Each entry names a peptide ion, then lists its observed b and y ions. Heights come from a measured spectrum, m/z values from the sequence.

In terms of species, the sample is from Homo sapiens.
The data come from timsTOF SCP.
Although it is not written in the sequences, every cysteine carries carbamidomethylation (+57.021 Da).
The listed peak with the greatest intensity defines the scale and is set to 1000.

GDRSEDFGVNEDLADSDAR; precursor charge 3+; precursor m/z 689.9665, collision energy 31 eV
246.156: 72 y2, 330.633: 243 b6^2, 361.183: 310 y3, 374.185: 212 y7^2,
404.167: 152 b7^2, 416.189: 127 b4, 431.699: 195 y8^2, 432.678: 250 b8^2,
448.215: 303 y4, 482.212: 283 b9^2, 496.220: 147 y9^2, 539.233: 343 b10^2,
545.231: 177 b5, 553.241: 290 y10^2, 563.242: 981 y5, 602.776: 170 y11^2,
603.755: 370 b11^2, 631.286: 155 y12^2, 634.279: 1000 y6, 660.258: 215 b6,
661.268: 432 b12^2, 717.810: 217 b13^2, 747.363: 122 y7, 807.327: 82 b7,
810.842: 232 b15^2, 854.358: 152 b16^2, 862.390: 412 y8, 864.348: 445 b8,
947.390: 33 b18^2, 963.417: 447 b9, 991.433: 90 y9, 1077.460: 122 b10,
1105.476: 240 y10, 1206.502: 85 b11, 1261.566: 105 y12, 1434.613: 133 b13

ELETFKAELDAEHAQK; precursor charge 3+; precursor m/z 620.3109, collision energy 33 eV
346.208: 571 y3, 456.233: 990 y8^2, 620.293: 791 b5, 620.320: 743 y11^2,
683.347: 647 y6, 693.854: 1000 y12^2, 744.378: 733 y13^2, 798.374: 724 y7,
808.899: 876 y14^2, 819.425: 724 b7, 856.910: 905 b15^2, 911.458: 476 y8

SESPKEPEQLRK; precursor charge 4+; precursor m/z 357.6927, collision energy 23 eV
303.214: 275 y2, 304.114: 635 b3, 385.730: 820 y6^2, 416.298: 483 y3,
514.298: 1000 y8^2, 529.262: 225 b5, 544.357: 360 y4, 562.825: 449 y9^2,
641.325: 230 b11^2, 658.304: 540 b6, 673.399: 511 y5, 770.452: 814 y6,
899.495: 157 y7, 1027.589: 360 y8

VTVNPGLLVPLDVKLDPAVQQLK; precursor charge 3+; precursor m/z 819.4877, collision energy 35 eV
414.235: 907 b4, 511.287: 780 b5, 681.393: 466 b7, 782.459: 627 y14^2,
783.472: 254 y7, 794.477: 449 b8, 888.535: 568 y16^2, 1022.114: 712 y19^2,
1079.136: 1000 y20^2